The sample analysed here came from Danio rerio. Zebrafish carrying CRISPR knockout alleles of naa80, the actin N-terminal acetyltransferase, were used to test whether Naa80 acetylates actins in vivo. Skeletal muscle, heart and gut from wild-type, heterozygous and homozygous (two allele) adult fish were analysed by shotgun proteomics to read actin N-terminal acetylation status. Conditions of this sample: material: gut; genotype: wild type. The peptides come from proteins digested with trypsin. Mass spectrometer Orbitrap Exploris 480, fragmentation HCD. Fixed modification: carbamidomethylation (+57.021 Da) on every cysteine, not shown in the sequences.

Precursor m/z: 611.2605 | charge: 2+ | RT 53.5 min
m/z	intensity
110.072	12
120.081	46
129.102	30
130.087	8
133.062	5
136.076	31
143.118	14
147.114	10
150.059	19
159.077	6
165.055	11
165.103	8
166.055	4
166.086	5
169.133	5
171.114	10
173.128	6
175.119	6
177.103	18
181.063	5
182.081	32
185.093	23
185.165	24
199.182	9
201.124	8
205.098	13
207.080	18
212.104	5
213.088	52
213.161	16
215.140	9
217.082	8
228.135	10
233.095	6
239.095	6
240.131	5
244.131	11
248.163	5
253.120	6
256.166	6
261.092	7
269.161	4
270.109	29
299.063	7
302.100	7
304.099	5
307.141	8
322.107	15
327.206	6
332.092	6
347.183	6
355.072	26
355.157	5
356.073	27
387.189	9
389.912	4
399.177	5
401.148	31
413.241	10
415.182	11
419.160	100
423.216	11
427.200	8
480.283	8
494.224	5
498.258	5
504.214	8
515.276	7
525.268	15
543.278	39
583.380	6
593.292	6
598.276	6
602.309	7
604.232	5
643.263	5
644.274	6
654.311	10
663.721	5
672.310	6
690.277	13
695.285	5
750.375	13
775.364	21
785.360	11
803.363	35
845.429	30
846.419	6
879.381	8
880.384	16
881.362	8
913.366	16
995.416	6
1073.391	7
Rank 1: MEKDEGIPDGM (confident)
Matched intensity: 27%; Cleavages seen: 7 of 10; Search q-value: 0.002; Source protein: Regucalcin (rgn, Q6TLF6); Position in protein: 192-202; Species: Danio rerio; Observed mass: 1220.506 Da; Termini: one end was not made by the enzyme; Stretches of unproven order: M1-E2, K3-D4, E5-G6
Identified fragments:
150.059  y1
207.080  y2
233.095  a2
261.092  b2
270.109  int(PDG)
302.100  int(DEG)
304.099  y3-H2O
322.107  y3
401.148  y4-H2O
415.182  int(DEGI)
419.160  y4
504.214  b4
690.277  b6
775.364  a7
803.363  b7